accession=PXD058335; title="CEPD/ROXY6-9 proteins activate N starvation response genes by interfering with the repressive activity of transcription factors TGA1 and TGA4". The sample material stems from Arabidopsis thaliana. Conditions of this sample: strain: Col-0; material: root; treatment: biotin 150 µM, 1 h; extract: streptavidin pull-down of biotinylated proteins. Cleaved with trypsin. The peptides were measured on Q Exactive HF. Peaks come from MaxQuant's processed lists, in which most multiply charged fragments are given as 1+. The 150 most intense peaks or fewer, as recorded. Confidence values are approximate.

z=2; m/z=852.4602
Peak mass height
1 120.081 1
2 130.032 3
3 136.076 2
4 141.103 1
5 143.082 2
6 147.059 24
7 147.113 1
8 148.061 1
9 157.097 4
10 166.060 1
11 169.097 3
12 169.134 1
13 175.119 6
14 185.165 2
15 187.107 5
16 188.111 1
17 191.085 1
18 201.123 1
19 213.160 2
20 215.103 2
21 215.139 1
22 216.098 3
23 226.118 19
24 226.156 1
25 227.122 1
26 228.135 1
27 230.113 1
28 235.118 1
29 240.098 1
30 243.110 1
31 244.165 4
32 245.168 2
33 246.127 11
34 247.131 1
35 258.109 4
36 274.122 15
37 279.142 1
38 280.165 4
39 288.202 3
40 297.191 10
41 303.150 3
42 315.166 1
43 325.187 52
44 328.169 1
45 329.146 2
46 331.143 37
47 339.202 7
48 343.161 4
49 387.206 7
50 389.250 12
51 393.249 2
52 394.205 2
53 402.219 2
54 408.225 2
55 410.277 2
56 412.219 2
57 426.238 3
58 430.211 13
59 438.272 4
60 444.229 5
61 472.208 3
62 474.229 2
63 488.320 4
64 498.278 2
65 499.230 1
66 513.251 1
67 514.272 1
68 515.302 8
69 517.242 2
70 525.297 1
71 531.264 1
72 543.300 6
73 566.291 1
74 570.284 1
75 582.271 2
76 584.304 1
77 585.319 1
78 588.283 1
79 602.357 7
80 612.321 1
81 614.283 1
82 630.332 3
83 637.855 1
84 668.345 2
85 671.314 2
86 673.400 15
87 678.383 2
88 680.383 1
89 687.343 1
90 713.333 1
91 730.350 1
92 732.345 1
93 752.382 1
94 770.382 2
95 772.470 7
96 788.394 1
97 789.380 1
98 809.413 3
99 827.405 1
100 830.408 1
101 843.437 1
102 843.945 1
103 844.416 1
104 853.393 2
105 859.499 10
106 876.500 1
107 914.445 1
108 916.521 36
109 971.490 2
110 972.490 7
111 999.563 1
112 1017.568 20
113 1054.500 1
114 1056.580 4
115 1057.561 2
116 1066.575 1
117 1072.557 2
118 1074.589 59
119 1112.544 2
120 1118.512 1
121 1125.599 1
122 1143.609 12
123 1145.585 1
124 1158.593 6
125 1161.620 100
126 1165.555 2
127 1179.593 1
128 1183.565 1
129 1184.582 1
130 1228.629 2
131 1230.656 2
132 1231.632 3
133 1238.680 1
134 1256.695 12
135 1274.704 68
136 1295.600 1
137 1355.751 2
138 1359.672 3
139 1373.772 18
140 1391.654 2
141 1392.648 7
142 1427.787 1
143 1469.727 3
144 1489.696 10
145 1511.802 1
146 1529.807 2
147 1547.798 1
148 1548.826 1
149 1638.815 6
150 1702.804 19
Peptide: GVC(pam)VLSGTGSVANVTLR
Certainty: 90%
Other possibilities: none in contention
Calculated mass: 1702.9036 Da
Explained intensity: 64%
Bonds covered: 15 of 16
Taxon: Arabidopsis thaliana
Measured neutral mass: 1702.906 Da
Stretches of unproven order: G1-V2
What each peak is: b2 157.097, internal-SV-18 169.097, y1 175.119, internal-VL-28 185.165, internal-SV 187.107, internal-SV+i 188.111, internal-LS 201.123, internal-VL 213.160, internal-TL 215.139, internal-GTG 216.098, internal-VC(pam)-28 246.127, internal-VC(pam)-28+i 247.131, internal-VC(pam) 274.122, y2 288.202, a3 303.150, internal-NVT 315.166, b3 331.143, internal-C(pam)VL 387.206, y3 389.250, a4 402.219, b4 430.211, y4 488.320, a5 515.302, b5 543.300, y5 602.357, b6-18 612.321, b6 630.332, y13(2+) 637.855, y6 673.400, y14-18(2+) 678.383, b7 687.343, b8-18 770.382, y7 772.470, b8 788.394, b9-18 827.405, precursor-17(2+) 843.945, y8 859.499, b10-18 914.445, y9 916.521, y10-18 999.563, y10 1017.568, y11-18 1056.580, y11-17 1057.561, y11 1074.589, y12-18 1143.609, y12 1161.620, y13-18 1256.695, y13 1274.704, y14-18 1355.751, y14 1373.772, b16 1529.807